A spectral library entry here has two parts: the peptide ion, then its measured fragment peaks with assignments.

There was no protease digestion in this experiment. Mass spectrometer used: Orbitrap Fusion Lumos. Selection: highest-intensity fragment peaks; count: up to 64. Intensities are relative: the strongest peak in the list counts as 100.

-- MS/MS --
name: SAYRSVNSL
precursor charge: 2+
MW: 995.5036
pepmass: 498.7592
ProductMz | intensity | assignment
995.532 | 4 | 
978.496 | 6 | 
961.474 | 2 | 
933.475 | 12 | 
915.462 | 3 | 
909.477 | 5 | y8
892.451 | 8 | y8-NH3
883.423 | 2 | 
865.414 | 47 | b8
847.402 | 22 | b8-H2O
846.447 | 4 | 
838.438 | 56 | y7
837.419 | 20 | a8
830.380 | 4 | 
821.414 | 39 | y7-NH3
820.431 | 5 | y7-H2O
820.386 | 4 | 
803.404 | 3 | 
802.388 | 2 | 
778.382 | 100 | b7
775.408 | 6 | 
761.358 | 7 | b7-NH3
760.373 | 2 | b7-H2O
750.386 | 12 | a7
734.393 | 2 | 
733.360 | 5 | 
725.355 | 2 | 
707.343 | 9 | 
691.352 | 3 | 
689.336 | 5 | 
681.366 | 11 | 
675.377 | 9 | y6
664.340 | 42 | b6
658.350 | 6 | y6-NH3
646.329 | 4 | b6-H2O
636.345 | 35 | a6
620.313 | 12 | 
618.335 | 3 | 
565.271 | 11 | b5
537.276 | 3 | a5
478.276 | 2 | 
478.240 | 9 | b4
394.178 | 3 | 
347.166 | 3 | 
333.175 | 2 | y3
316.149 | 4 | y3-NH3
315.165 | 5 | y3-H2O
303.144 | 2 | 
298.139 | 2 | 
276.170 | 2 | 
270.144 | 5 | 
247.110 | 3 | 
219.133 | 26 | y2
219.116 | 5 | 
202.082 | 6 | NS internal
201.123 | 5 | y2-H2O
173.128 | 7 | 
159.112 | 2 | 
159.076 | 13 | b2
157.060 | 2 | 
136.075 | 11 | imm. Y
132.102 | 16 | y1
131.081 | 29 | a2
129.102 | 7 | 
Confidence in the match: 99%

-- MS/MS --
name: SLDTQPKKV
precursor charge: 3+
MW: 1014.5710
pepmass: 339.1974
ProductMz | intensity | assignment
815.460 | 4 | y7
716.394 | 9 | 
700.433 | 10 | y6
699.383 | 3 | 
657.262 | 5 | 
582.363 | 11 | y5-NH3
581.378 | 9 | 
513.352 | 5 | 
483.292 | 4 | 
482.309 | 3 | QPKK internal
471.328 | 38 | y4
465.280 | 3 | 
457.228 | 6 | 
412.727 | 3 | 
377.209 | 3 | 
374.276 | 7 | y3
372.260 | 8 | 
355.688 | 3 | 
354.248 | 10 | PKK internal
354.212 | 4 | QPK internal
329.680 | 4 | 
327.129 | 4 | 
324.197 | 4 | 
321.196 | 3 | 
320.160 | 3 | 
291.684 | 3 | y5-NH3²⁺
291.191 | 3 | 
257.197 | 7 | 
257.179 | 3 | 
246.180 | 30 | y2
240.134 | 5 | 
239.153 | 13 | 
237.154 | 5 | 
230.113 | 5 | 
229.154 | 5 | y2-NH3
226.154 | 38 | 
219.134 | 7 | 
218.153 | 3 | 
217.081 | 7 | 
216.097 | 5 | 
212.102 | 4 | 
208.108 | 3 | 
201.122 | 8 | b2
199.071 | 15 | 
195.075 | 3 | 
192.123 | 4 | 
189.086 | 18 | 
187.144 | 3 | 
185.965 | 3 | 
183.112 | 3 | b2-H2O
173.128 | 100 | a2
171.076 | 3 | 
155.117 | 4 | 
148.112 | 37 | 
144.065 | 14 | 
136.075 | 15 | 
129.102 | 56 | 
129.065 | 4 | 
128.106 | 6 | 
126.055 | 3 | 
122.081 | 9 | 
118.086 | 3 | y1
104.070 | 7 | 
101.071 | 11 | imm. Q
Confidence in the match: 99%

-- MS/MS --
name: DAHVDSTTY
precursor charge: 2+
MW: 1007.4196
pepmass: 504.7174
ProductMz | intensity | assignment
1008.526 | 3 | 
989.533 | 6 | 
972.402 | 26 | 
954.392 | 3 | 
946.386 | 9 | 
926.397 | 2 | 
890.464 | 2 | 
857.374 | 4 | 
842.491 | 2 | 
827.352 | 12 | b8
809.341 | 46 | b8-H2O
799.357 | 5 | a8
791.330 | 49 | 
786.341 | 16 | 
783.324 | 6 | 
781.343 | 4 | 
773.320 | 7 | 
765.313 | 13 | 
763.325 | 14 | 
760.322 | 4 | 
745.324 | 2 | 
737.320 | 6 | 
726.304 | 18 | b7
708.293 | 64 | b7-H2O
698.308 | 5 | a7
690.283 | 61 | 
682.277 | 4 | 
680.296 | 6 | 
664.265 | 7 | 
662.287 | 3 | 
652.357 | 5 | 
649.282 | 3 | 
641.342 | 4 | 
625.256 | 30 | b6
623.277 | 8 | 
607.245 | 17 | b6-H2O
605.267 | 5 | 
597.261 | 4 | a6
538.224 | 57 | b5
522.230 | 3 | 
520.213 | 3 | b5-H2O
439.191 | 2 | HVDS internal
423.197 | 43 | b4
417.198 | 2 | 
395.203 | 7 | a4
352.160 | 7 | HVD internal
348.154 | 5 | 
324.129 | 62 | b3
306.119 | 6 | b3-H2O
283.128 | 29 | y2
265.118 | 7 | y2-H2O
237.134 | 4 | HV internal
237.123 | 4 | 
209.139 | 2 | HV-CO internal
182.081 | 100 | y1
165.054 | 50 | 
159.076 | 2 | a2
153.065 | 3 | 
147.044 | 3 | 
136.076 | 53 | imm. Y
129.102 | 3 | 
123.044 | 3 | 
119.049 | 3 | 
110.071 | 12 | imm. H
Confidence in the match: 99%